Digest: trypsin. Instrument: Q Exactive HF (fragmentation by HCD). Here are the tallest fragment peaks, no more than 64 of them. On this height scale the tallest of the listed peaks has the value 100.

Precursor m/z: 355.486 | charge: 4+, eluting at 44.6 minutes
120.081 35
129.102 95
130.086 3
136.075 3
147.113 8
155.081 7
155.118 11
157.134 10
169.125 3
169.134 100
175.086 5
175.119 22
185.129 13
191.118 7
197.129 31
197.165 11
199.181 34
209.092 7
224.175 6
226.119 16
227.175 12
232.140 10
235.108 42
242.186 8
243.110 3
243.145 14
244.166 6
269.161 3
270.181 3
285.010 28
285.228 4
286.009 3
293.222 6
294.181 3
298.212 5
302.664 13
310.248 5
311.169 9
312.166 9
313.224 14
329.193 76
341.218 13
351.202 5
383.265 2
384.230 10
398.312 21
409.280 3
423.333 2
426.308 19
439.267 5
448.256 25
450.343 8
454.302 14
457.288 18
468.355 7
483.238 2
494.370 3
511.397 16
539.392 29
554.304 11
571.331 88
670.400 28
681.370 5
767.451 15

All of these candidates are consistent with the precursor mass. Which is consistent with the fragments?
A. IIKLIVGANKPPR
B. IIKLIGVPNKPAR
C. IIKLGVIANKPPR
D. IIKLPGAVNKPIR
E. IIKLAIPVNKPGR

E. In terms of matched b and y ions, the counts are 3 for A, 3 for B, 3 for C, 3 for D and 13 for E.

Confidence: 0.99
Assignments:
m/z 155.081: PG internal
m/z 157.134: LA-CO internal
m/z 169.134: b3-H2O 2+
m/z 175.119: y1
m/z 185.129: LA internal
m/z 191.118: y5 3+
m/z 197.129: PV internal
m/z 199.181: a2
m/z 227.175: b2
m/z 232.140: y2
m/z 242.186: IK internal
m/z 243.145: NK internal
m/z 294.181: y8 3+
m/z 298.212: LAI internal
m/z 311.169: PVN internal
m/z 312.166: y3-NH3
m/z 313.224: KLA internal
m/z 329.193: y3
m/z 384.230: y7 2+
m/z 426.308: IKLA internal
m/z 439.267: PVNK internal
m/z 450.343: b4-H2O
m/z 457.288: y4
m/z 468.355: b4
m/z 511.397: a5
m/z 539.392: b5
m/z 554.304: y5-NH3
m/z 571.331: y5
m/z 670.400: y6
m/z 767.451: y7